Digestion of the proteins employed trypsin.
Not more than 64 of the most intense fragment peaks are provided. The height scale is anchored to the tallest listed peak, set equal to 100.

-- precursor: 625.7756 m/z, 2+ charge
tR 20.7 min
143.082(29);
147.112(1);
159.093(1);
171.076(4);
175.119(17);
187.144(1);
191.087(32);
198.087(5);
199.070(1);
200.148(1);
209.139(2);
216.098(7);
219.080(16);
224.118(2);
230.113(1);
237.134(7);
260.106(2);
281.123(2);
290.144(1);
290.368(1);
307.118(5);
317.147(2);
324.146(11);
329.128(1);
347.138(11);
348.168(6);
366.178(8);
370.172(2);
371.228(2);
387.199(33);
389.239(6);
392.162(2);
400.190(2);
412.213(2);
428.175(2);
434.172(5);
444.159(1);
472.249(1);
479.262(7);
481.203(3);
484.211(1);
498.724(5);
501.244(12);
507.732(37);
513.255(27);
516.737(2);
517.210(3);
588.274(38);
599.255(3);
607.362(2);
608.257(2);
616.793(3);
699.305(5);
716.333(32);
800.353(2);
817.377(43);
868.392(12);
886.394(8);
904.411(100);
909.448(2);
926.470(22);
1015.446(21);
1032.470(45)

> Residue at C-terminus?
It is arginine (R).

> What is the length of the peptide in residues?
It has 11 residues.

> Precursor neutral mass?
Mass (neutral) 1249.537 Da, computed as (m/z − 1.00728) × 2.

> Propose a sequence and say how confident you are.
SMQSTQSNPDR
Probability correct: 99%
Competing matches: none

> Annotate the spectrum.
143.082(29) ?;
147.112(1) ?;
159.093(1) ?;
171.076(4) ?;
175.119(17) y1;
187.144(1) ?;
191.087(32) a2;
198.087(5) int QS-H2O;
199.070(1) ?;
200.148(1) ?;
209.139(2) ?;
216.098(7) int QS;
219.080(16) b2;
224.118(2) ?;
230.113(1) int TQ;
237.134(7) ?;
260.106(2) int MQ;
281.123(2) ?;
290.144(1) y2;
290.368(1) ?;
307.118(5) ?;
317.147(2) int QST;
324.146(11) ?;
329.128(1) b3-H2O;
347.138(11) b3;
348.168(6) ?;
366.178(8) ?;
370.172(2) y3-NH3;
371.228(2) ?;
387.199(33) y3;
389.239(6) ?;
392.162(2) ?;
400.190(2) y7-H2O 2+;
412.213(2) ?;
428.175(2) ?;
434.172(5) b4;
444.159(1) ?;
472.249(1) ?;
479.262(7) ?;
481.203(3) ?;
484.211(1) y4-NH3;
498.724(5) ?;
501.244(12) y4;
507.732(37) y9-H2O 2+;
513.255(27) ?;
516.737(2) y9 2+;
517.210(3) b5-H2O;
588.274(38) y5;
599.255(3) ?;
607.362(2) ?;
608.257(2) ?;
616.793(3) ?;
699.305(5) y6-NH3;
716.333(32) y6;
800.353(2) y7-NH3;
817.377(43) y7;
868.392(12) ?;
886.394(8) y8-H2O;
904.411(100) y8;
909.448(2) ?;
926.470(22) ?;
1015.446(21) y9-NH3;
1032.470(45) y9

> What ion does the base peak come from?
The identity of the m/z 904.411 peak is y8: the last 8 residues (STQSNPDR), charge 1+.

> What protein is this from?
NOT2/NOT3/NOT5 C-terminal domain-containing protein (AN1_LOCUS836, A0A654EIE3), residues 452 to 462 (shared; other genes: 3).

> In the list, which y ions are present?
y1, y2, y3, y4, y5, y6, y7, y8 and y9.

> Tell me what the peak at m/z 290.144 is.
It is y2 at m/z 290.144: the last 2 residues (DR), charge 1+.